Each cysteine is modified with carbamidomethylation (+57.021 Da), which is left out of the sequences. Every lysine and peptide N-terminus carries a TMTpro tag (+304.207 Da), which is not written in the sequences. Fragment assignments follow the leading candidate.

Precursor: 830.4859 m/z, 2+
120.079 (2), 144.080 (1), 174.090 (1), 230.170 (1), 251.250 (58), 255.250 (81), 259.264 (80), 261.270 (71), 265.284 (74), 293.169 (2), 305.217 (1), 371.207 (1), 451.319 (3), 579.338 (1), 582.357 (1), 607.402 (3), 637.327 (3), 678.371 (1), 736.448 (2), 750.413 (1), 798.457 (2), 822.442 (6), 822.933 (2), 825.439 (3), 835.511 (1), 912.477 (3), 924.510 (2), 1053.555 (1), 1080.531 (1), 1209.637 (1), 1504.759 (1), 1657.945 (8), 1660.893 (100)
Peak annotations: y1 +K 451.319, y3 +GV 607.402, y4 +E 736.448, y5 +V 835.511, b4 678.371, b5 +F 825.439, b6 +V 924.510, b7 +E 1053.555, b9 +GV 1209.637, a3 579.338, imm F 120.079
Assignment: QSSAFVEGVK 0.90
Mods: only the fixed ones
Calculated mass: 1658.9489 Da
Explained intensity: 4%
Cleavages seen: 5 of 9
Observed mass: 1658.957 Da
Probably mixed in: SNMLSNEMK [z=2] - y2 582.357, b3 637.327, b4 750.413, y5 912.477, b7 1080.531

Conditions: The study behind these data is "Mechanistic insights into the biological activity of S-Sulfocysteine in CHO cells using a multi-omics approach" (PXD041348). Organism: Cricetulus griseus. Sample conditions: run type: fraction series; strain: CHO-K1 GS; material: cells; extract: tryptic peptides, high pH reversed-phase fraction; fraction: fraction 3. Peptides were generated by digestion with trypsin. Instrument: timsTOF Pro.